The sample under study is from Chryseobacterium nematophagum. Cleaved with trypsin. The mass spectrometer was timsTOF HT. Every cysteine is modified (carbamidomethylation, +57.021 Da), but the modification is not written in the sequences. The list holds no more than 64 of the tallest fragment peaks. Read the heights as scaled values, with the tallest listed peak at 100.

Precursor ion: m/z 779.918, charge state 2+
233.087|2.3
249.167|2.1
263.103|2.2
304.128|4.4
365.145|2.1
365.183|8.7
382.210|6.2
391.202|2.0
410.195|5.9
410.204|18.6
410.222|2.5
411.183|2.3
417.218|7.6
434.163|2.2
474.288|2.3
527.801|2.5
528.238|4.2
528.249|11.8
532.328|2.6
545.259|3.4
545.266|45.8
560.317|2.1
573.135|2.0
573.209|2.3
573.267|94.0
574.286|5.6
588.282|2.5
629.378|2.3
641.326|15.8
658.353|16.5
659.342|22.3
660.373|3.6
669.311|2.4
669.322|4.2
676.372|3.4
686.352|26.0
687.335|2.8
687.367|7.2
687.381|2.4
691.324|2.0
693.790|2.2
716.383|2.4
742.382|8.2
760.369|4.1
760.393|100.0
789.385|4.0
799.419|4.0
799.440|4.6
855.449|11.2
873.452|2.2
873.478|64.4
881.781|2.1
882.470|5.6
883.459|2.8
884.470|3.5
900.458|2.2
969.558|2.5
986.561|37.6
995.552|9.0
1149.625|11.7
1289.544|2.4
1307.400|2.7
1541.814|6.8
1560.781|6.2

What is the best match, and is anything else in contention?
[Gln->pyro-Glu]-QLANYLLTLEQNR
Chance of being right: 99%

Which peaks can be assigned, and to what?
760.393 is y6+, 573.267 is b5+, 873.478 is y7+, 986.561 is y8+, 686.352 is b6+, 659.342 is y5+, 410.204 is b4+, 658.353 is a6+, 528.249 is y4-H2O+, 1149.625 is y9+, 995.552 is b9-H2O+, 742.382 is y6-H2O+, 417.218 is y3+, 382.210 is a4+, 882.470 is b8-H2O+, 799.440 is b7+, 669.322 is b6-NH3+, 883.459 is b8-NH3+

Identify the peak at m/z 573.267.
At m/z 573.267: b5+, corresponding to the first 5 residues (QLANY), charge 1+.

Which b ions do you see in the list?
b4, b5, b6 and b7.